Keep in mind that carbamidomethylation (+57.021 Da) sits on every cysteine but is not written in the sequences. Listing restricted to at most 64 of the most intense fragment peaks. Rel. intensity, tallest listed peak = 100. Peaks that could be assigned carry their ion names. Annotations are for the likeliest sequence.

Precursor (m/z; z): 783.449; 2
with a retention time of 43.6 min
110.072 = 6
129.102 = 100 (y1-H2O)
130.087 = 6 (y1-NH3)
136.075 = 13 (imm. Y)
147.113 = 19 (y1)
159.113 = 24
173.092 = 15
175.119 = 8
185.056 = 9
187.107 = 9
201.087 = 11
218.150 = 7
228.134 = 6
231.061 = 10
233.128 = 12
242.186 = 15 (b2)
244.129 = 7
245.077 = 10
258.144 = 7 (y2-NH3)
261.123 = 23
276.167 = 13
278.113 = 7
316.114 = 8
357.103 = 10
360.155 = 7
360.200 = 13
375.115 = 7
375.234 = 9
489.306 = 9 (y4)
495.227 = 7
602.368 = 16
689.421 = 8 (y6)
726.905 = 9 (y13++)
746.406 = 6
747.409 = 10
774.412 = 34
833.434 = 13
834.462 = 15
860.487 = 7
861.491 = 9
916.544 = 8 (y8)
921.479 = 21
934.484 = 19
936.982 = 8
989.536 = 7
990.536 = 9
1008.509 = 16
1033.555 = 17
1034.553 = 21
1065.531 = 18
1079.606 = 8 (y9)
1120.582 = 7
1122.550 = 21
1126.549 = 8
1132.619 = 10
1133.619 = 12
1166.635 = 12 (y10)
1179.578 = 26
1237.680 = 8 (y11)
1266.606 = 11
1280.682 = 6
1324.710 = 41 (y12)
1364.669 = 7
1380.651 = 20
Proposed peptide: IKSASYNLSLTLQK - firm, 99%
Share of listed intensity explained: 30% | Backbone bonds with an ion: 9 of 13 | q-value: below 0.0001 | Taxon: Mus musculus | Observed mass: 1564.883 Da | Residues whose order the peaks leave open: N7-L8, S9-L10, T11-Q13
Probably mixed in: SVGGSGGGSFGDNLVTR [z=2] - 175.12 is y1, 187.11 is b2, 244.13 is b3, 276.17 is y2, 375.23 is y3, 774.41 is y7, 921.48 is y8, 1008.51 is y9, 1065.53 is y10, 1122.55 is y11, 1179.58 is y12, 1266.61 is y13, 1380.65 is y15

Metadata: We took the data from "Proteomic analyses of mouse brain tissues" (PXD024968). The specimen is from Mus musculus. Enzymatic digestion was performed using trypsin. The instrument was Q Exactive HF, and the fragmentation method was HCD.